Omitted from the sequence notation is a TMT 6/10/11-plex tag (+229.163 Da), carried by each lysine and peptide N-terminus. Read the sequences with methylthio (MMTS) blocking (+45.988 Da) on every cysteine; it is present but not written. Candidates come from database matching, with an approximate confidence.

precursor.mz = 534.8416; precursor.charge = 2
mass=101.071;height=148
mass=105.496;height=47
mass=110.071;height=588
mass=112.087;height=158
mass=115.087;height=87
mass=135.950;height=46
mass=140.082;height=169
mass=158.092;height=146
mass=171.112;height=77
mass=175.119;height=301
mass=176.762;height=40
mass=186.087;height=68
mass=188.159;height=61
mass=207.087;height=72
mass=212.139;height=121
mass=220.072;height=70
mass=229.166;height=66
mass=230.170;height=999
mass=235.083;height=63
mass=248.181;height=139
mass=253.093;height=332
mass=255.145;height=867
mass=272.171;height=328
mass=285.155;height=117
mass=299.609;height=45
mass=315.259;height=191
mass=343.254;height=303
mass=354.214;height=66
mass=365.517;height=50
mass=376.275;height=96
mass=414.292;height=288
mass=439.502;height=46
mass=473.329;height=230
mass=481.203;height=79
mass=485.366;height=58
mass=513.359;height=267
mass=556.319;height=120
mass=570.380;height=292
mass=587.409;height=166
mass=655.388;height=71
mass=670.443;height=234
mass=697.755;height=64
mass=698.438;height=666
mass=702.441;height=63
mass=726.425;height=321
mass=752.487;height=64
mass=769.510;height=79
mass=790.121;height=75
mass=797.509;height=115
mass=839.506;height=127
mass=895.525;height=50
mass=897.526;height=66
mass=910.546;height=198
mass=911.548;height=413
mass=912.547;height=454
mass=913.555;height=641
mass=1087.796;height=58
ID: LAVGQVPR, probability 99%
Modifications: only the fixed ones
Calculated monoisotopic mass: 1067.6654 Da
Intensity explained: 55%
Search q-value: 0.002
Labelled peaks: {"175.119": "y1+ +R", "272.171": "y2+ +P", "556.319": "y5+ +GQV", "655.388": "y6+ +V", "726.425": "y7+ +A", "343.254": "b1+ +L", "414.292": "b2+ +A", "513.359": "b3+ +V", "570.380": "b4+ +G", "698.438": "b5+ +Q", "797.509": "b6+ +V", "158.092": "y1-NH3+", "255.145": "y2-NH3+", "354.214": "y3-NH3+", "315.259": "a1+", "485.366": "a3+", "670.443": "a5+", "769.510": "a6+", "285.155": "internal-VGQ", "101.071": "immonium Q", "112.087": "immonium R-NH3", "230.170": "whole tag"}

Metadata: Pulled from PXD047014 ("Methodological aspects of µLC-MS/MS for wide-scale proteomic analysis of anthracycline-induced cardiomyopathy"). The sample under study is from Oryctolagus cuniculus. Sample details: strain: New Zealand White; material: left ventricular myocardium; tmt channels: daunorubicin-treated and saline control, 3 animals each. The enzyme used for digestion was trypsin. Instrument: Q Exactive, HCD.